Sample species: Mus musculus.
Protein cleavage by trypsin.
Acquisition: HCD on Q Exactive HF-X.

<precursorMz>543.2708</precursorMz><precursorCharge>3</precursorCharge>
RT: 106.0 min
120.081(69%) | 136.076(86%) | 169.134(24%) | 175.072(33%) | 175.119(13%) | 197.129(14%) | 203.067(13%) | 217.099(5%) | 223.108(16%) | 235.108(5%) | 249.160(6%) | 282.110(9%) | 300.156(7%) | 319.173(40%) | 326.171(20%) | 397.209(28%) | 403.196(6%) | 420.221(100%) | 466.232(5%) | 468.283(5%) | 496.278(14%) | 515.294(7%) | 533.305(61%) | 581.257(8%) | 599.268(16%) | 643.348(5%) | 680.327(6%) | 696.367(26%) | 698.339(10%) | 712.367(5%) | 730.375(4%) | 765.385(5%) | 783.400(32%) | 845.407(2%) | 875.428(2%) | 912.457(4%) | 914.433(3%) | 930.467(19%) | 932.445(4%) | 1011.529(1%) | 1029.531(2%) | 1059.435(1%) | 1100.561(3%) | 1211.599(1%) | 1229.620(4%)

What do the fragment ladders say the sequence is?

The precursor m/z of 543.2708 at charge 3+ translates to a neutral mass of 1626.791 Da.

From a start of water plus a proton (19.018), the y ions read from the C-terminal end:
y1 175.119: +156.101 = R
y3 319.173: +144.054 = a gap (could be G + S, in either order)
y4 420.221: +101.048 = T
y5 533.305: +113.084 = L/I
y6 696.367: +163.062 = Y
y7 783.400: +87.033 = S
y8 930.467: +147.067 = F
y9 1029.531: +99.064 = V
y10 1100.561: +71.030 = A
y11 1229.620: +129.059 = E
Taking the last y ion from MH+ leaves 398.18 = residues left unassigned

b series, N-terminal residue first, counted from a proton (1.007):
b2 203.067: +202.060 = a gap (could be A + M, or C + V, or D + S, in either order)
b 599.268: +396.201 = residues left unassigned
b 698.339: +99.071 = V
b 845.407: +147.068 = F
b 932.445: +87.038 = S

Given the precursor mass, the b ion at 203.067 and the y ion at 1229.620 break bonds that are 196.12 apart: a gap (could be P + V, in either order)

What the steps support is [202.060 Da][196.12 Da]EAVFSYLT[144.054 Da]R; they leave the rest open. Leu and Ile weigh the same, so both are written L.

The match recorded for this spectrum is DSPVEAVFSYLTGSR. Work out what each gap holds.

202.060 Da is DS, whose residues add up to 202.059.
196.12 Da is PV, whose residues add up to 196.121.
144.054 Da is GS, whose residues add up to 144.053.
The whole peptide comes to 1626.789 Da, against 1626.791 measured.

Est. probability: 0.99
Peaks accounted for: {"120.081": "F immonium", "136.076": "Y immonium", "169.134": "internal PV-CO", "175.072": "a2", "175.119": "y1", "197.129": "internal PV", "203.067": "b2", "217.099": "internal FS-H2O", "235.108": "internal FS", "282.110": "b3-H2O", "300.156": "internal VEA", "319.173": "y3", "326.171": "internal PVE", "397.209": "internal PVEA", "403.196": "y4-NH3", "420.221": "y4", "496.278": "internal PVEAV", "515.294": "y5-H2O", "533.305": "y5", "581.257": "b6-H2O", "599.268": "b6", "643.348": "internal PVEAVF", "680.327": "b7-H2O", "696.367": "y6", "698.339": "b7", "765.385": "y7-H2O", "783.400": "y7", "845.407": "b8", "912.457": "y8-H2O", "914.433": "b9-H2O", "930.467": "y8", "932.445": "b9", "1011.529": "y9-H2O", "1029.531": "y9", "1100.561": "y10", "1211.599": "y11-H2O", "1229.620": "y11"}